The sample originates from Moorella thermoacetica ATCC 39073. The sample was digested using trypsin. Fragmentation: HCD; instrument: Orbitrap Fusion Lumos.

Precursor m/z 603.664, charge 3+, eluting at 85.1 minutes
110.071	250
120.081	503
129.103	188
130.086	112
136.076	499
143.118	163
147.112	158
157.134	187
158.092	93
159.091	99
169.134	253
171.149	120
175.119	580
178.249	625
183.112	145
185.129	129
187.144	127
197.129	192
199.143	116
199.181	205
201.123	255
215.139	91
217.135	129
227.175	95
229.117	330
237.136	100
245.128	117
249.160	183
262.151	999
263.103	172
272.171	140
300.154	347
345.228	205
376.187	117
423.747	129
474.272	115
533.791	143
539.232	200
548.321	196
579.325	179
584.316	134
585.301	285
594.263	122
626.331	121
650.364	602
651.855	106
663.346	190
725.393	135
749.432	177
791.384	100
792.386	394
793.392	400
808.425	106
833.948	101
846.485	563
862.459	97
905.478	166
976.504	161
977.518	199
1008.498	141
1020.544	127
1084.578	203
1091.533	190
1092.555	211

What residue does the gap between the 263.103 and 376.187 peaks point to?
Observed 113.084, residue mass 113.084, matched to leucine or isoleucine (L/I).

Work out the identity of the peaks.
175.119: y1 | 345.228: y3 | 579.325: y5 | 650.364: y6 | 749.432: y7 | 846.485: y8 | 423.747: y8^2 | 474.272: y9^2 | 263.103: b2 | 376.187: b3 | 626.331: b5 | 725.393: b6 | 862.459: b7 | 158.092: y1-17 | 533.791: y10-18^2 | 651.855: y12-18^2 | 110.071: Imm-H | 120.081: Imm-F

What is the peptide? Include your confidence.
FDLIHVHTPVASFLGR
ID confidence: 0.99
Looks chimeric with: LDALEDYLPR/2 at m/z 602.82, with 229.117: b2 | 272.171: y2 | 300.154: b3 | 548.321: y4 | 663.346: y5 | 792.386: y6 | 905.478: y7 | 1091.533: y9